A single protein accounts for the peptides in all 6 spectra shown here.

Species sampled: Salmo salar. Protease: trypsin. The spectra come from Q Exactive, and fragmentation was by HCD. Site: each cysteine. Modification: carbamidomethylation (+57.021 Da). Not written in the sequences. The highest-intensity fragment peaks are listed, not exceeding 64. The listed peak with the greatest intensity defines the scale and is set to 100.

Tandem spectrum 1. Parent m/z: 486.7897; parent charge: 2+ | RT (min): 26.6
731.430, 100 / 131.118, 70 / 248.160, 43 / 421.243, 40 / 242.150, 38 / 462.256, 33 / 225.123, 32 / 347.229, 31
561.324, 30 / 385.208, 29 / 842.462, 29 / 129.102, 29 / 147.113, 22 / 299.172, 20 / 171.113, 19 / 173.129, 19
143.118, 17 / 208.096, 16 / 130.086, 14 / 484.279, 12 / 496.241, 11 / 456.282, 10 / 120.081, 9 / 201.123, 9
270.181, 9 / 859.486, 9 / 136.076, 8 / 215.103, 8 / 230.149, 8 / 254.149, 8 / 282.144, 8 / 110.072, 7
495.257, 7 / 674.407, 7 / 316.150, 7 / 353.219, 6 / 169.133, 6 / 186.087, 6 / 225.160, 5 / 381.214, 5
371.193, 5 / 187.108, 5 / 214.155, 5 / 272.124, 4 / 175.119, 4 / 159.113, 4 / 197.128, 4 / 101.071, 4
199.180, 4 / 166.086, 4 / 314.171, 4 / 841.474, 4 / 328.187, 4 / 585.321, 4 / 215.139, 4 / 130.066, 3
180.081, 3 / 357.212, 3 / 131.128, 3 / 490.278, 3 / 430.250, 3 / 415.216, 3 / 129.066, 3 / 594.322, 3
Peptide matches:
- IQGIVDVTK - 0.99
Interpreted peaks:
  731.430 y(7)
  248.160 y(2)
  421.243 y(8)-18^2+
  242.150 b(2)
  462.256 y(4)
  225.123 b(2)-17
  347.229 y(3)
  561.324 y(5)
  385.208 int. GIVD
  842.462 y(8)-17
  129.102 y(1)-18
  147.113 y(1)
  299.172 b(3)
  171.113 int. GI
  173.129 int. VT-28
  143.118 int. GI-28
  130.086 y(1)-17
  201.123 int. VT
  270.181 int. GIV
  859.486 y(8)
  215.103 int. VD
  230.149 y(2)-18
  282.144 b(3)-17
  674.407 y(6)
  316.150 int. DVT
  186.087 int. QG
  187.108 int. VD-28
  214.155 a(2)
  101.071 imm Q
  314.171 int. VDV
  841.474 y(8)-18
  328.187 int. IVD
  357.212 y(7)-18^2+
  430.250 y(8)^2+
  415.216 int. VDVT

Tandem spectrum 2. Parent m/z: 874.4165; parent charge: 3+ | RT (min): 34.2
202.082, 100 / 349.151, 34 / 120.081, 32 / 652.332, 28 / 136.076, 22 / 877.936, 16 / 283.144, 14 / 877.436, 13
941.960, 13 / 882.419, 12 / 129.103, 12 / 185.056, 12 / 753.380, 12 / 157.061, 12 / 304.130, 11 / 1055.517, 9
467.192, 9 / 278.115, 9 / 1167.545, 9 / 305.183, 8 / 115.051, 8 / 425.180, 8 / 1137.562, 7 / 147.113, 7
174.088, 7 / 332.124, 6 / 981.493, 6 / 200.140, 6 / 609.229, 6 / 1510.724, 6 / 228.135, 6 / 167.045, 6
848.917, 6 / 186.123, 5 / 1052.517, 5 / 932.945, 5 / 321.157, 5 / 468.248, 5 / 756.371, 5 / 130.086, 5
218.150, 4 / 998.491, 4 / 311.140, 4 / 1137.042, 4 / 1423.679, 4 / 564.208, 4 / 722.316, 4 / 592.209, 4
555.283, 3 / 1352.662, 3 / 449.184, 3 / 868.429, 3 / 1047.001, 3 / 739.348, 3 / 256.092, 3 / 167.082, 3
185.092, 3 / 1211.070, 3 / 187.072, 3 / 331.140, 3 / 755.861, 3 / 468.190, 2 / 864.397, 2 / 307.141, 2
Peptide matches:
- SNFYNLEGSVSAGKDAVETPSYSAK - 0.99
Interpreted peaks:
  202.082 b(2)
  349.151 b(3)
  120.081 imm F
  652.332 y(6)
  136.076 imm Y
  877.936 y(18)^2+ 13C
  283.144 int. FY-28
  877.436 y(18)^2+
  941.960 y(19)^2+
  882.419 y(8)
  129.103 y(1)-18
  185.056 b(2)-17
  753.380 y(7)
  1055.517 y(21)^2+
  278.115 int. YN
  1167.545 y(11)
  305.183 y(3)
  425.180 int. NFY
  147.113 y(1)
  174.088 a(2)
  332.124 b(3)-17
  981.493 y(9)
  200.140 y(2)-18
  609.229 b(5)-17
  1510.724 y(15)
  228.135 int. NL
  848.917 y(17)^2+
  186.123 int. GK
  1052.517 y(10)
  932.945 y(19)-18^2+
  321.157 a(3)
  468.248 y(4)
  130.086 y(1)-17
  218.150 y(2)
  998.491 y(20)^2+
  311.140 int. FY
  1137.042 y(22)^2+
  1423.679 y(14)
  722.316 b(6)-17
  555.283 y(5)
  1352.662 y(13)
  868.429 p-18^3+
  1047.001 y(21)-17^2+
  739.348 b(6)
  167.082 int. PS-18
  185.092 int. PS
  187.072 int. EG
  331.140 b(3)-18
  755.861 y(15)^2+
  864.397 y(8)-18

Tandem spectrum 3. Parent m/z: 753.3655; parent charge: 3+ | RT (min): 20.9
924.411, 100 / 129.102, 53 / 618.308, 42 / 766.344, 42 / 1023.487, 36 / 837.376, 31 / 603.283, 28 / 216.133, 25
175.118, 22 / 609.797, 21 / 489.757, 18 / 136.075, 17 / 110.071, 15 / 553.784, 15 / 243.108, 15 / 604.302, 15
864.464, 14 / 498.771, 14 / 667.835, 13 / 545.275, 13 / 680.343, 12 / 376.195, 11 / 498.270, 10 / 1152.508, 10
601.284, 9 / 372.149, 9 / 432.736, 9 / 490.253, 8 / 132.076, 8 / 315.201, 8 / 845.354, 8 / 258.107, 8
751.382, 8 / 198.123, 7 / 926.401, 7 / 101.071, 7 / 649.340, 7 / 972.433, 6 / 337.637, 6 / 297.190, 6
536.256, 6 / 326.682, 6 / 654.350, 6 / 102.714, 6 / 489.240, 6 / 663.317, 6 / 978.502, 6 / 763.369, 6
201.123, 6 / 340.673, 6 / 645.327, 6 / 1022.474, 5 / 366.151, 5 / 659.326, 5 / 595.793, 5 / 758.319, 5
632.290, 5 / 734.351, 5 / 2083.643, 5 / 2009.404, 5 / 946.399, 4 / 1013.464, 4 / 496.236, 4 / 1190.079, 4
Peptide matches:
- SKVNNHALNQEVSAYNNAER - 0.99
Interpreted peaks:
  924.411 y(8)
  618.308 b(11)^2+
  766.344 y(6)
  1023.487 y(9)
  837.376 y(7)
  603.283 y(5)
  216.133 b(2)
  175.118 y(1)
  609.797 b(11)-17^2+
  489.757 b(9)^2+
  136.075 imm Y
  110.071 imm H
  553.784 b(10)^2+
  243.108 int. NQ
  864.464 b(8)
  667.835 b(12)^2+
  545.275 b(10)-17^2+
  680.343 b(6)
  376.195 b(7)^2+
  1152.508 y(10)
  372.149 int. NQE
  432.736 b(8)^2+
  315.201 b(3)
  258.107 int. QE
  751.382 b(7)
  198.123 b(2)-18
  101.071 imm Q
  972.433 y(17)^2+
  297.190 b(3)-18
  489.240 y(4)
  663.317 b(6)-17
  978.502 b(9)
  340.673 b(6)^2+
  366.151 int. NNH
  659.326 b(12)-17^2+
  632.290 y(11)-17^2+
  734.351 b(7)-17
  1013.464 y(18)-17^2+

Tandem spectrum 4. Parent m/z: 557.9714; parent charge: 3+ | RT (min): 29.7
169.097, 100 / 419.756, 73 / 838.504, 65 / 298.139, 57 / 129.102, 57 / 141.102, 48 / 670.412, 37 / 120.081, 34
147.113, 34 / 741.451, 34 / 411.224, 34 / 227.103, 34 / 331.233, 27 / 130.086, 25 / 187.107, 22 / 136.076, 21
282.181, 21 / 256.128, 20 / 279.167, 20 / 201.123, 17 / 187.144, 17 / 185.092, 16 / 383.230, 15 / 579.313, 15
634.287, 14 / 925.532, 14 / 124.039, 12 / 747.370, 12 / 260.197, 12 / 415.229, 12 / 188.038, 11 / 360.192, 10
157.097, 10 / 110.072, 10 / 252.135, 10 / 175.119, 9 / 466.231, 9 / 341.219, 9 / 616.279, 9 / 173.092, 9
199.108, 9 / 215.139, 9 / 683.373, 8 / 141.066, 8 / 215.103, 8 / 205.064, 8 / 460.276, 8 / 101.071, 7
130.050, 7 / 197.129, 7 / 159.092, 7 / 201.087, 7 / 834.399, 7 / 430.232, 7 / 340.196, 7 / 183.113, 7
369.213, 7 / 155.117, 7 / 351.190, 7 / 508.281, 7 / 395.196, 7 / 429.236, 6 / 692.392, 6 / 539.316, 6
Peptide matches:
- GM(+15.99)KAETLSPAIPEALK - 0.99
Interpreted peaks:
  419.756 y(8)^2+
  838.504 y(8)
  298.139 int. PEA
  129.102 y(1)-18
  670.412 y(6)
  147.113 y(1)
  741.451 y(7)
  411.224 int. AIPE
  331.233 y(3)
  130.086 y(1)-17
  282.181 int. PAI
  256.128 int. SPA
  279.167 y(5)^2+
  579.313 int. PAIPEA
  634.287 b(6)
  925.532 y(9)
  747.370 b(7)
  260.197 y(2)
  466.231 b(9)^2+
  616.279 b(6)-18
  683.373 b(7)-64
  141.066 b(2)-64
  205.064 b(2)
  460.276 y(4)
  834.399 b(8)
  430.232 int. KAET
  340.196 b(4)-64
  369.213 int. LSPA
  539.316 y(5)-18

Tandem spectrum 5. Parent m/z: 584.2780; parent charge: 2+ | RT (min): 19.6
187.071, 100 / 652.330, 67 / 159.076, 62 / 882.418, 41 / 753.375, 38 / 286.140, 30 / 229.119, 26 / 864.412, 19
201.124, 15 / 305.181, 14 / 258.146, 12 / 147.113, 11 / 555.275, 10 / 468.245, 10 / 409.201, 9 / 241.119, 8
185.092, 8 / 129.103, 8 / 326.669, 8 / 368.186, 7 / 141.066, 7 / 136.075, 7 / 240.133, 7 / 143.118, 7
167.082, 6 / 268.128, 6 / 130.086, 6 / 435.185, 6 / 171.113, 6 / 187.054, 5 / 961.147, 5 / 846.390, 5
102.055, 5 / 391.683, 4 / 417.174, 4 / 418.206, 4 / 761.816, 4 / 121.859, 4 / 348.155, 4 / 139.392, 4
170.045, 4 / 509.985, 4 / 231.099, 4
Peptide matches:
- DAVETPSYSAK - 0.99
Interpreted peaks:
  187.071 b(2)
  652.330 y(6)
  159.076 a(2)
  882.418 y(8)
  753.375 y(7)
  286.140 b(3)
  229.119 int. VE
  864.412 y(8)-18
  201.124 y(2)-17
  305.181 y(3)
  258.146 a(3)
  147.113 y(1)
  555.275 y(5)
  468.245 y(4)
  185.092 int. PS
  129.103 y(1)-18
  326.669 y(6)^2+
  368.186 y(7)-18^2+
  136.075 imm Y
  143.118 int. AV-28
  167.082 int. PS-18
  268.128 b(3)-18
  130.086 y(1)-17
  435.185 int. PSYS
  171.113 int. AV
  102.055 imm E
  348.155 int. PSY
  231.099 int. ET

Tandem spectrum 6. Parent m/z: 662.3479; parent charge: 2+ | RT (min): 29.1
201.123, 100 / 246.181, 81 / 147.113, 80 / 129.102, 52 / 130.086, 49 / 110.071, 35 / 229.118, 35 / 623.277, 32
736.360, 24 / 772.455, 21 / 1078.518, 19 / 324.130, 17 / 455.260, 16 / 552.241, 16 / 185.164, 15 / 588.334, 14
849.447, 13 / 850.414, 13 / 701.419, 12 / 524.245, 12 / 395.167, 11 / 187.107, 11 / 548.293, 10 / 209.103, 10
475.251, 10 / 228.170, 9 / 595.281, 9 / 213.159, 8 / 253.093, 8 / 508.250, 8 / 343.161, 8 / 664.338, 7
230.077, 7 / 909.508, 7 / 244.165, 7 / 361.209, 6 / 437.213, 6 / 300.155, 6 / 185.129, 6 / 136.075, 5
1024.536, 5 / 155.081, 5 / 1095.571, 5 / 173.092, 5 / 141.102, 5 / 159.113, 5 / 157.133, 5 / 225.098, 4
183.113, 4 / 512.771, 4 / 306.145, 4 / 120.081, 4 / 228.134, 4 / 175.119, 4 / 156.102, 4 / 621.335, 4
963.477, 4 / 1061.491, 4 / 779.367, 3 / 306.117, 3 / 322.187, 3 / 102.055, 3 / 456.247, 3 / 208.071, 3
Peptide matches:
- DIADHAILNDVK - 0.99
Interpreted peaks:
  201.123 a(2)
  246.181 y(2)
  147.113 y(1)
  129.102 y(1)-18
  130.086 y(1)-17
  110.071 imm H
  229.118 b(2)
  623.277 b(6)
  736.360 b(7)
  772.455 y(7)
  1078.518 b(10)
  324.130 int. ADH
  455.260 y(8)^2+
  552.241 b(5)
  588.334 y(5)
  849.447 b(8)
  701.419 y(6)
  524.245 a(5)
  395.167 int. ADHA
  548.293 y(10)^2+
  209.103 int. HA
  475.251 y(4)
  228.170 y(2)-18
  595.281 a(6)
  253.093 int. DH
  343.161 int. LND
  230.077 int. ND
  909.508 y(8)
  361.209 y(3)
  437.213 int. IADH
  300.155 b(3)
  185.129 int. IA
  1024.536 y(9)
  1095.571 y(10)
  157.133 int. IA-28
  225.098 int. DH-28
  512.771 y(9)^2+
  228.134 int. LN
  963.477 b(9)
  1061.491 b(10)-17
  322.187 int. HAI
  456.247 int. ILND

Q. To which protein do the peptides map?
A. Apolipoprotein B-100 isoform X1 (apobb.1, A0A1S3M8X5).